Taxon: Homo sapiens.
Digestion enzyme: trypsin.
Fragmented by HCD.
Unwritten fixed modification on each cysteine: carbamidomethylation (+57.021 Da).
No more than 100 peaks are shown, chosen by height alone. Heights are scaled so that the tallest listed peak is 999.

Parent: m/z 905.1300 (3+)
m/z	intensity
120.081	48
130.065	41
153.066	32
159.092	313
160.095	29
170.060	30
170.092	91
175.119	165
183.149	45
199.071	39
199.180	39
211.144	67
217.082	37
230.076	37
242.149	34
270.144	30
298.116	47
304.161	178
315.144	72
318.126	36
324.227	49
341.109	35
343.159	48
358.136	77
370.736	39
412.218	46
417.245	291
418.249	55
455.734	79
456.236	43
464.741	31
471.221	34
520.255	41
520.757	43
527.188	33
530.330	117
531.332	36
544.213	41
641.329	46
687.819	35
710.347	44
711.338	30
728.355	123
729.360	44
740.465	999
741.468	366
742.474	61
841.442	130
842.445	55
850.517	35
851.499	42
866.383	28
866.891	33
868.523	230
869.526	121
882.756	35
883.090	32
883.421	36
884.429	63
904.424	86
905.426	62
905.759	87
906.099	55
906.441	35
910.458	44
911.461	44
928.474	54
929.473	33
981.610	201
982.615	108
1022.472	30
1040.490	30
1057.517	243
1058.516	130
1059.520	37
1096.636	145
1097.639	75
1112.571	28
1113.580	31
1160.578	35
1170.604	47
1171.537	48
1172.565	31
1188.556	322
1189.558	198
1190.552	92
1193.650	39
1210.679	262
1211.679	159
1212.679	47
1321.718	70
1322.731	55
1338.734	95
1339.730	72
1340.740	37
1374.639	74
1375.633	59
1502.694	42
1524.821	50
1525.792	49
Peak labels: [(740.465, "y6"), (741.468, "y6 13C"), (159.092, "W immonium"), (417.245, "y3"), (1210.679, "y10"), (868.523, "y7"), (981.610, "y8"), (304.161, "y2"), (175.119, "y1"), (1211.679, "y10 13C"), (1096.636, "y9"), (869.526, "y7 13C"), (530.330, "y4"), (982.615, "y8 13C"), (1338.734, "y11"), (358.136, "internal QND"), (1097.639, "y9 13C"), (315.144, "internal WQ"), (1339.730, "y11 13C"), (1321.718, "y11-NH3"), (211.144, "internal PL"), (742.474, "y6 13C2"), (1322.731, "y11-NH3 13C"), (418.249, "y3 13C"), (1524.821, "y12"), (324.227, "internal PLL"), (1171.537, "b11-H2O"), (343.159, "internal NDL"), (1212.679, "y10 13C2"), (183.149, "internal PL-CO"), (851.499, "y7-NH3"), (544.213, "internal WQND"), (1193.650, "y10-NH3"), (370.736, "y6²⁺"), (199.071, "internal SE-H2O"), (230.076, "internal ND"), (1340.740, "y11 13C2"), (217.082, "internal SE"), (318.126, "internal MW"), (531.332, "y4 13C"), (850.517, "y7-H2O"), (242.149, "internal LQ"), (471.221, "internal QNDL"), (1040.490, "b10-H2O"), (160.095, "W immonium 13C")]
Hits:
#1 [+42.0106]-QIAEGTSISEMWQNDLQPLLIER (good)
Modified residues: acetylation on the N-terminus | Calculated mass: 2712.3429 Da | Order not shown by the fragments: Q1-M11, P18-L19